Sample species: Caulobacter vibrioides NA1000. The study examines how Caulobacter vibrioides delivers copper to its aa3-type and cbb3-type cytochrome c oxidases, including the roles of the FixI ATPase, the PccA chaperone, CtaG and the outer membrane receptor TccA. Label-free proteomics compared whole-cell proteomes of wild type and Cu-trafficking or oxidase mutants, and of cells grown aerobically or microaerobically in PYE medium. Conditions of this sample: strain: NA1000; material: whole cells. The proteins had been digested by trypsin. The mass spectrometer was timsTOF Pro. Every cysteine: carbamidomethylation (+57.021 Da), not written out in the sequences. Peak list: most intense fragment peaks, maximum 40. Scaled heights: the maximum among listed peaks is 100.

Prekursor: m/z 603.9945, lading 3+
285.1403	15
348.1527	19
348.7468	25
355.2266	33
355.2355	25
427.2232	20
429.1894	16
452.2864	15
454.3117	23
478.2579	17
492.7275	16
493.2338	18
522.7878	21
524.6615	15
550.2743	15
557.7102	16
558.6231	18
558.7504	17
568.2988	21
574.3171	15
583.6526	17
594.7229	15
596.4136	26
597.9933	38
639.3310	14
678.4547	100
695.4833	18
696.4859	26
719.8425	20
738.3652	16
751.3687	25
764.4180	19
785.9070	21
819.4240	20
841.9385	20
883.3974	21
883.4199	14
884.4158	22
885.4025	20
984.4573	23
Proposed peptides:
1. KLLQLVMTDEAFHHK [0.90]
PTMs: none | Formula: C82H132N22O22S | Precursor error: +0.5 ppm | Backbone bonds with an ion: 6 of 14 | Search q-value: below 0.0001 | Protein: Ferritin-like superfamily protein (CCNA_03593, A0A0H3CDI1) | Protein positions: 213-227 | Species: Caulobacter vibrioides | Precursor neutral mass: 1808.962 Da | Residues the ladder does not order: K1-L5, D9-E10, F12-K15
Assignments: 348.1527 = int(EAF), 355.2355 = int(LLQ), 492.7275 = y8^2, 493.2338 = int(AFHH), 568.2988 = y4, 596.4136 = b5, 597.9933 = prec-H2O^3, 639.3310 = y5, 678.4547 = b6-NH3, 695.4833 = b6, 719.8425 = y12-NH3^2, 883.3974 = y7, 984.4573 = y8